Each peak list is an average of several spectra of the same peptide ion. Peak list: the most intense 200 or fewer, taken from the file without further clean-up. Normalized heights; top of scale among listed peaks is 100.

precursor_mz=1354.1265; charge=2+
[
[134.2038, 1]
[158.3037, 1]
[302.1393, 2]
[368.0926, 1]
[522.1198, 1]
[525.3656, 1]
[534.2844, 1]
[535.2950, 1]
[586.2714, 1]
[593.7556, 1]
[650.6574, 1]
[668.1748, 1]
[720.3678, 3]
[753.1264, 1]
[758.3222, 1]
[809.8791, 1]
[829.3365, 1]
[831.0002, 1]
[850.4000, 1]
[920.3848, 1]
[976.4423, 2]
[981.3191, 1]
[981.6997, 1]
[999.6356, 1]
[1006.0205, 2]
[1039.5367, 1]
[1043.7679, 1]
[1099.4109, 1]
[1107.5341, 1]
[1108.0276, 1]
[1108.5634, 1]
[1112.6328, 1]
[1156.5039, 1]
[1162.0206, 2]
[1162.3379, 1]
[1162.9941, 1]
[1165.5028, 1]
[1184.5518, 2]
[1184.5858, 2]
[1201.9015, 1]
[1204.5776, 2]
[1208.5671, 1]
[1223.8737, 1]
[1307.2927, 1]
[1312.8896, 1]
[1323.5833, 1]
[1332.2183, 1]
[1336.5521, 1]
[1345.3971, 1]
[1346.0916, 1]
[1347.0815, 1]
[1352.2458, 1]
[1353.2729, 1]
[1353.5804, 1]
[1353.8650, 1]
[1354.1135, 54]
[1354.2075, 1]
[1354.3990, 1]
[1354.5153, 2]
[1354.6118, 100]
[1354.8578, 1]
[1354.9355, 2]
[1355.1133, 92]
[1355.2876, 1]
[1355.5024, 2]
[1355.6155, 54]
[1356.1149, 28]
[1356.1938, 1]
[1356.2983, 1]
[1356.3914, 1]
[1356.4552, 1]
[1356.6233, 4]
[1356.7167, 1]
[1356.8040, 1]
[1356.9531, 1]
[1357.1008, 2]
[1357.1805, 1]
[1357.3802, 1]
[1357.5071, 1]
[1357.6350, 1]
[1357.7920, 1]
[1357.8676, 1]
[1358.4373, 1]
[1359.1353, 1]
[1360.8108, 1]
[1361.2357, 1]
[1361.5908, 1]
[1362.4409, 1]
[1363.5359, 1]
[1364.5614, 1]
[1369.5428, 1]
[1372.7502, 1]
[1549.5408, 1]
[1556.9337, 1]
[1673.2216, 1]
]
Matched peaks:
| m/z | ion |
|---|---|
| 534.2844 | y4+ |
| 586.2714 | b6+ |
| 720.3678 | y6+ |
| 1156.5039 | b11+ |
| 1184.5518 | y10+ |
| 1354.1135 | precursor++ |
ID: ITGDQAPGETWHMVFSTEGEVPYR
How sure: 60%
Next best: none close

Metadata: The sample was obtained from Zea mays. Acquired with CID fragmentation.